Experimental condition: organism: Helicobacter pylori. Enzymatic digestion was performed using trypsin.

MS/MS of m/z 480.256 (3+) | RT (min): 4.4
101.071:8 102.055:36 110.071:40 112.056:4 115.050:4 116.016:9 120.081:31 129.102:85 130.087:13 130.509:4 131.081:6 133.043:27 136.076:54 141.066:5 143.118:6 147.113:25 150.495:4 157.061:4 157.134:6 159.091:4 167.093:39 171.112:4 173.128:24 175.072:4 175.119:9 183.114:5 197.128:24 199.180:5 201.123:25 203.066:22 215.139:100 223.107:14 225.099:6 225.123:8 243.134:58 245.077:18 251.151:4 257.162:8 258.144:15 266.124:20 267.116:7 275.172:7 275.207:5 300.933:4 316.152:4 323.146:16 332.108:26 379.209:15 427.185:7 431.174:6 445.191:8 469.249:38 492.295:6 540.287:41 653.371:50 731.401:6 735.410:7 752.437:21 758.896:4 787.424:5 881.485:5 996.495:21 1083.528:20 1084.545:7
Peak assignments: 147.11 = y1, 275.17 = y2, 469.25 = y3, 540.29 = y4, 653.37 = y5, 752.44 = y6, 881.49 = y7, 996.50 = y8, 1083.53 = y9, 243.13 = b2, 129.10 = y1-H2O, 130.09 = y1-NH3, 257.16 = y2-H2O, 258.14 = y2-NH3, 735.41 = y6-NH3, 225.12 = b2-H2O, 215.14 = a2, 173.13 = int(LS-CO), 175.07 = int(SD-CO), 183.11 = int(LS-H2O), 201.12 = int(LS), 203.07 = int(SD), 245.08 = int(DE), 266.12 = int(AH[Carbamidomethyl]), 316.15 = int(LSD), 323.15 = int(H[Carbamidomethyl]Q), 332.11 = int(SDE), 379.21 = int(LAH[Carbamidomethyl]), 431.17 = int(SDEV), 445.19 = int(ELSD), 101.07 = imm(Q), 102.06 = imm(E), 110.07 = imm(H)
Likeliest peptide: IELSDEVLAH[Carbamidomethyl]QK (0.90)
Molecular formula: C62H103N17O22
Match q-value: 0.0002
Protein: Elongation factor Ts (tsf, P55975)
Position in protein: 245-256
Neutral mass: 1437.746 Da